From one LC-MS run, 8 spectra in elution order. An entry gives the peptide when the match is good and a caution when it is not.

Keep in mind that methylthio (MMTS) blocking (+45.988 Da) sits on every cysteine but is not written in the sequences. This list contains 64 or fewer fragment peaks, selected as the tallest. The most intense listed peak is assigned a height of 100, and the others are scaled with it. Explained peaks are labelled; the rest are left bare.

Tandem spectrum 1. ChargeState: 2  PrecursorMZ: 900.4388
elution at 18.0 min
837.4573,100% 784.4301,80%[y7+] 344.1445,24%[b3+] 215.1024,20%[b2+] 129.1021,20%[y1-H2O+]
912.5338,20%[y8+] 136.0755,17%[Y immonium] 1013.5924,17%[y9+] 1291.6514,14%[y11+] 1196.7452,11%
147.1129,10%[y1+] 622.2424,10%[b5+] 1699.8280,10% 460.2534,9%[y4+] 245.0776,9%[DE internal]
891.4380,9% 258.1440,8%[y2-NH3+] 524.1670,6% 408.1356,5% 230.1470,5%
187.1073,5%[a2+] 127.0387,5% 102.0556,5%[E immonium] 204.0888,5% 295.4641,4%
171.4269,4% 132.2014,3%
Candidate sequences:
* VDEYDYTKPVQGQQK via the M+2 peak - almost certain, 99%
Protein: Succinate dehydrogenase [ubiquinone] flavoprotein subunit, mitochondrial (sdha, A0AAD8LS36) | Location: 600-614 | Order taken from the database: V1-D2, P9-Q11, G12-Q14

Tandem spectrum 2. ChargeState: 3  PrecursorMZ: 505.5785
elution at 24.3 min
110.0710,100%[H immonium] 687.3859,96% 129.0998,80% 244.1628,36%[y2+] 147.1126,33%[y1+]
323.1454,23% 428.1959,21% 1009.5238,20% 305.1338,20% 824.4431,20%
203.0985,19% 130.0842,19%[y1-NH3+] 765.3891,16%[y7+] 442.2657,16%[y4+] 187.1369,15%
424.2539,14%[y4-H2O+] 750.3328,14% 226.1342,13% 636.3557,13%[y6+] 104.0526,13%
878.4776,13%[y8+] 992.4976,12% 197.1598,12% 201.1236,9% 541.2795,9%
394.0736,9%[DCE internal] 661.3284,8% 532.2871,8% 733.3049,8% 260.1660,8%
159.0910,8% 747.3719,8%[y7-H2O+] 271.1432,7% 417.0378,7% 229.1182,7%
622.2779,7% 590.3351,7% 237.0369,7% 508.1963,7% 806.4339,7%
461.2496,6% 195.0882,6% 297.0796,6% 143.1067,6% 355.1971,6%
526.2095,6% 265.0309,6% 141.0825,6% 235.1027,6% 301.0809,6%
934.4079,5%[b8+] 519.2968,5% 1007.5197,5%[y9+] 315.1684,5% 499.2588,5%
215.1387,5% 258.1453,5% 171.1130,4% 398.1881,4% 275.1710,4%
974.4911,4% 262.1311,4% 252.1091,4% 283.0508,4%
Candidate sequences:
* KIDCELEGHPTPK via the M+2 peak - almost certain, 99%
Order taken from the database: K1-C4, P10-T11

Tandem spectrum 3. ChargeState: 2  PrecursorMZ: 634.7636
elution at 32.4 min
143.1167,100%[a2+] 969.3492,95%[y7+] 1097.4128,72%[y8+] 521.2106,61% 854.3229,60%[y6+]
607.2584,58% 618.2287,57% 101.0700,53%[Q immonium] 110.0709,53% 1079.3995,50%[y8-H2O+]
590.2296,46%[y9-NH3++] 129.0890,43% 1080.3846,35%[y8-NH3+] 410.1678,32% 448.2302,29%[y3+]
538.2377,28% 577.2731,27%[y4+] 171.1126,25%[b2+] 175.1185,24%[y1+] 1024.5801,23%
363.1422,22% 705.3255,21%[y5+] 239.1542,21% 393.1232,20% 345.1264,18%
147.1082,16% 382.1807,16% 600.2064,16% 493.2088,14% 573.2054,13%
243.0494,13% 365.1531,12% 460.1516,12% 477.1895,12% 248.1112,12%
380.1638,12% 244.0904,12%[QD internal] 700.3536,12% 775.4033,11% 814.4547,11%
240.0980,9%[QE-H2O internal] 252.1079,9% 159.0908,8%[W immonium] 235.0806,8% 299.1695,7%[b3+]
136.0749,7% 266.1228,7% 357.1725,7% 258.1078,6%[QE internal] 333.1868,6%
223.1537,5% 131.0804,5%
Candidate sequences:
* AVQDCQESWR via the M+1 peak - almost certain, 99%
Order taken from the database: A1-V2, S8-W9

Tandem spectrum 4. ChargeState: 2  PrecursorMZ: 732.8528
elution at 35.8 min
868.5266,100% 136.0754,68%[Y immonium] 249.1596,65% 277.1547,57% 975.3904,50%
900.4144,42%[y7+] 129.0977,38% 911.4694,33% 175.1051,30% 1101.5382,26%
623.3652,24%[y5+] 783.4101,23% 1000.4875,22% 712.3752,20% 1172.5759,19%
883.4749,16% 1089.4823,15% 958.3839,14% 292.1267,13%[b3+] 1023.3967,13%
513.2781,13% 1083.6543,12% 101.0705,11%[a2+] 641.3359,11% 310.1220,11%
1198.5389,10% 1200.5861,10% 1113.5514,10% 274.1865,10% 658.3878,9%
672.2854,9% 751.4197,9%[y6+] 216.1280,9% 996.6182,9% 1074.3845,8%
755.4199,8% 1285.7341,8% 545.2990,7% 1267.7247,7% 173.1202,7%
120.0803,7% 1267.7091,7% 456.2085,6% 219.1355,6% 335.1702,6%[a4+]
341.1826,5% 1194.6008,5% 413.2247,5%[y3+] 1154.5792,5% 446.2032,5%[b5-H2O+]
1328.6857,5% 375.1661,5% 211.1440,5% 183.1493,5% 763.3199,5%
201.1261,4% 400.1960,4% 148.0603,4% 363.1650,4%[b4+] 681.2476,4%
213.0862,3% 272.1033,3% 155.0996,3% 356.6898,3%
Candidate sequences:
* AGYATVCQPIHTR via the M+2 peak - more likely than not, 75%

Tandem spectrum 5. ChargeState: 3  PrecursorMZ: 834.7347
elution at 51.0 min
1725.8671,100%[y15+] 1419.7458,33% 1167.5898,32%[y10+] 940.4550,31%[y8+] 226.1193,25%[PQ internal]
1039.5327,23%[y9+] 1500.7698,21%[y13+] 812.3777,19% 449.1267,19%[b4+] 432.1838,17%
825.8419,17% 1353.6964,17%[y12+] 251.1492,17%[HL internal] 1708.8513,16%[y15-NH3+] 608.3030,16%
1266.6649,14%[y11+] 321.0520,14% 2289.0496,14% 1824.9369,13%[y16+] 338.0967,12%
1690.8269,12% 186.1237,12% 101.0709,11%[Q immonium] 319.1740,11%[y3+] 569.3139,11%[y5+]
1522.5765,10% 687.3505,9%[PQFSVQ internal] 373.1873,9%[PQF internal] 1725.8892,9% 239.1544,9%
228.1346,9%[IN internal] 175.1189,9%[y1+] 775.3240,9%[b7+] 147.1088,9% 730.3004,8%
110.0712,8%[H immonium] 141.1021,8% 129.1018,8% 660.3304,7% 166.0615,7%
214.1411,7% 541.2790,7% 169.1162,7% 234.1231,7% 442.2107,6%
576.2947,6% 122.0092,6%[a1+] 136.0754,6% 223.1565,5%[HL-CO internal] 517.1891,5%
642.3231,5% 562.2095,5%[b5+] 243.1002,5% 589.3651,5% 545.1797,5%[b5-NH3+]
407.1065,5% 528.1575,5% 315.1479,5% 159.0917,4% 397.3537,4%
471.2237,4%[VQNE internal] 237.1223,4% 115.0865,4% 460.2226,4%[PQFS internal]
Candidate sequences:
* CGNQINVPQFSVQVQNEHLGSR via the M+2 peak - almost certain, 99%
Protein: IgGFc-binding protein (EOD39_19001, A0A444UZH9) | Order taken from the database: C1-Q4, P8-Q9, Q15-E17, H18-L19, G20-S21

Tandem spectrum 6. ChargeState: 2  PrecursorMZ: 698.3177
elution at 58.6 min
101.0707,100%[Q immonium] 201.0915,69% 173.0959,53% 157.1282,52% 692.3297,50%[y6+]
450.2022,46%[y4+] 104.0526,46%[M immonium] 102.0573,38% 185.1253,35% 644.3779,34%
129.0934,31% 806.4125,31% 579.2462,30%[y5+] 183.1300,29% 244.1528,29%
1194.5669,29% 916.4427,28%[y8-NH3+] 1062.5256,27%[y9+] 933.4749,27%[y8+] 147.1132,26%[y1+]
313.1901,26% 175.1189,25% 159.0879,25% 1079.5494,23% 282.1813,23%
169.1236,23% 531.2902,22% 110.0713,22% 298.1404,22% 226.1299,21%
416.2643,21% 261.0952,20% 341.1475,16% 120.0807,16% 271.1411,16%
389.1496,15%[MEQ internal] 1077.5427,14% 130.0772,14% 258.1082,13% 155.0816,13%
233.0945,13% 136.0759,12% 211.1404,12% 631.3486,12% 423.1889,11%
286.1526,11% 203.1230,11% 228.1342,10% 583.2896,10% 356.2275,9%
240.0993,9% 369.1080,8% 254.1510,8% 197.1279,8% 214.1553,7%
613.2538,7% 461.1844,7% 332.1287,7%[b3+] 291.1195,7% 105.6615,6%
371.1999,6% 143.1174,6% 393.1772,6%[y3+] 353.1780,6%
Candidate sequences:
* AEMEQILEGMDK via the M+2 peak - highly likely, 90%
Order taken from the database: A1-M3, Q5-I6, M10-D11

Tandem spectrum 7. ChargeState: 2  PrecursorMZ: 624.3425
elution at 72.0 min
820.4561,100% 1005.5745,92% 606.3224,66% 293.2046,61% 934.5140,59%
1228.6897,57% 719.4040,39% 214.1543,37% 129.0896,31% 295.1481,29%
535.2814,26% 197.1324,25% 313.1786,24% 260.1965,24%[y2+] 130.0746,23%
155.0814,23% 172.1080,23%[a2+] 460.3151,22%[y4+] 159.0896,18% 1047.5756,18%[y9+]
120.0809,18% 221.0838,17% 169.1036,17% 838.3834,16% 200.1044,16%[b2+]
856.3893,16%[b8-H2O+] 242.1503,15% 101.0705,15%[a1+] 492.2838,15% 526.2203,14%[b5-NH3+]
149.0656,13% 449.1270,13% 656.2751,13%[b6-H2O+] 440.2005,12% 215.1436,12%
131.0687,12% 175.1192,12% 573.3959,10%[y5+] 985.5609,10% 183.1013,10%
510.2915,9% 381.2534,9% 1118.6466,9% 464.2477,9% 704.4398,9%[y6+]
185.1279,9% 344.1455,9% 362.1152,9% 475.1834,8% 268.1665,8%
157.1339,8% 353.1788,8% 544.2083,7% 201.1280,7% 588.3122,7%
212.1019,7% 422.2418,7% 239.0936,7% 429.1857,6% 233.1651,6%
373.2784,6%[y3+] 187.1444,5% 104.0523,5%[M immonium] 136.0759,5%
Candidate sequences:
* QALDDMISILK via the M+1 peak - highly likely, 85%
Protein: T-complex protein 1 subunit gamma (cct3, A0AAD8FUW3) | Location: 127-137 | Order taken from the database: Q1-A2, L3-D5, L10-K11

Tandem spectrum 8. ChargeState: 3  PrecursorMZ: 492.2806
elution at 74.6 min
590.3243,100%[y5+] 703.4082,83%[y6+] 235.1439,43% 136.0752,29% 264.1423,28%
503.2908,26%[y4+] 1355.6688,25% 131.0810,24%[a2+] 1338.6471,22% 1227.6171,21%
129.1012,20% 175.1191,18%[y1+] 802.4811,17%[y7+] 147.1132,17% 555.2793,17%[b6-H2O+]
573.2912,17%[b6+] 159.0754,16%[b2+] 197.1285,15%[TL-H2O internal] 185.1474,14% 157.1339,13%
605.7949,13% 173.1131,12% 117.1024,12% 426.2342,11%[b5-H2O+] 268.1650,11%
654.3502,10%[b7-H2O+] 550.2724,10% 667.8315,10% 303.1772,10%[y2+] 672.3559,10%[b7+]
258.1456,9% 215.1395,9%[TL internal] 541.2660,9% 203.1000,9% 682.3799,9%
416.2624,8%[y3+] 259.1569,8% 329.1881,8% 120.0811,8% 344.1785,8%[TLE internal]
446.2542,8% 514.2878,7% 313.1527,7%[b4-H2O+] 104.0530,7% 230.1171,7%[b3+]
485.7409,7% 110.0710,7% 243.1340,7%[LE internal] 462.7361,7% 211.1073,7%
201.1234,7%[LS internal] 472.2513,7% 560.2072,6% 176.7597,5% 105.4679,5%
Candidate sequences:
* SAATLEVVLSSIQR via the M+1 peak - almost certain, 99%
Protein: Zona pellucida AX (ZPAX, A0A1S6PDB2) | Location: 457-470 | Order taken from the database: S1-A2, T4-E6

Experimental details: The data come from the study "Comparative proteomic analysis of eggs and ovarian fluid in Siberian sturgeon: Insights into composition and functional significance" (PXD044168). In terms of species, the sample is from Acipenser baerii. For digestion, trypsin was used. The data come from Orbitrap Exploris 480.